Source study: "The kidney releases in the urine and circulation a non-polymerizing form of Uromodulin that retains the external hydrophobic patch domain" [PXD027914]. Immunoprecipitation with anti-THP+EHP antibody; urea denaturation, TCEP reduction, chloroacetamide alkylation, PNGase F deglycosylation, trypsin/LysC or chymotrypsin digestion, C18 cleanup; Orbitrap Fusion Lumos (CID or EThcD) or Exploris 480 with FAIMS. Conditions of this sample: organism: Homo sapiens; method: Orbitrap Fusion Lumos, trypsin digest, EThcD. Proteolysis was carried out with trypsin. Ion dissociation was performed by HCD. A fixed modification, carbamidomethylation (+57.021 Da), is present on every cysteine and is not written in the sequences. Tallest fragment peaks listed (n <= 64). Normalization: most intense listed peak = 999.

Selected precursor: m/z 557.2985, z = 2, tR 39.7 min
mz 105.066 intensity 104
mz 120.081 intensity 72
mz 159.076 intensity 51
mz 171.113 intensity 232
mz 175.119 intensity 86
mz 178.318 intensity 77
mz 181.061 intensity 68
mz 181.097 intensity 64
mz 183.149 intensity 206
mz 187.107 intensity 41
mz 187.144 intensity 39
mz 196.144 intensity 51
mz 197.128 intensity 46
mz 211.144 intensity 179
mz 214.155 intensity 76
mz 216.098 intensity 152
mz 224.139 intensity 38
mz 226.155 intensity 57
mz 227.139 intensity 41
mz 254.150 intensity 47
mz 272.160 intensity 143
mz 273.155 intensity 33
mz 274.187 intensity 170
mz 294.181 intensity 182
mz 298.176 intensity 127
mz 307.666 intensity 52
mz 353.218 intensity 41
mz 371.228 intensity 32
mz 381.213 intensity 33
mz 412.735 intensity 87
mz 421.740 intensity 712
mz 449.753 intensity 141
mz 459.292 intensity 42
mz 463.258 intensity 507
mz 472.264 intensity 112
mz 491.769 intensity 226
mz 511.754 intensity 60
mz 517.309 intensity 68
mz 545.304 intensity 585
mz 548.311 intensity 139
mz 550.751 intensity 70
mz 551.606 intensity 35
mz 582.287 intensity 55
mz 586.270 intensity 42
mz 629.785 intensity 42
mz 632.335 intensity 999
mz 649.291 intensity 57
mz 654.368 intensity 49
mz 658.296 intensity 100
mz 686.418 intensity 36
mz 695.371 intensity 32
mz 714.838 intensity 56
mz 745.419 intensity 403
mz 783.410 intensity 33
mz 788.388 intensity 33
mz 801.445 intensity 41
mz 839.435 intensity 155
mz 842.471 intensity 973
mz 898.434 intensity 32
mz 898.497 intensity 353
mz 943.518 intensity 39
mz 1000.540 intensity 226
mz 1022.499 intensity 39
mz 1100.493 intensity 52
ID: SQPDNLAALGK, probability 0.90
Modified residues: none | Calculated mass: 1112.5826 Da | Mass error: -0.1 ppm | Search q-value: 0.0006 | Measured neutral mass: 1112.582 Da | Order not fixed by the main ion series: S1-Q2, N5-L6, A7-K11
Fragment assignments:
y2-NH3+ 187.11
b2+ 216.10
y4-NH3+ 371.23
y9++ 449.75
y5+ 459.29
y7+ 686.42
y8+ 801.45
y9+ 898.50
Another precursor seems to contribute: QLLGSASDDEHTQLR/3 at m/z 557.28, with y1+ 175.12, y4+ 517.31, y5+ 654.37, y6+ 783.41, y7+ 898.43, y9+ 1100.49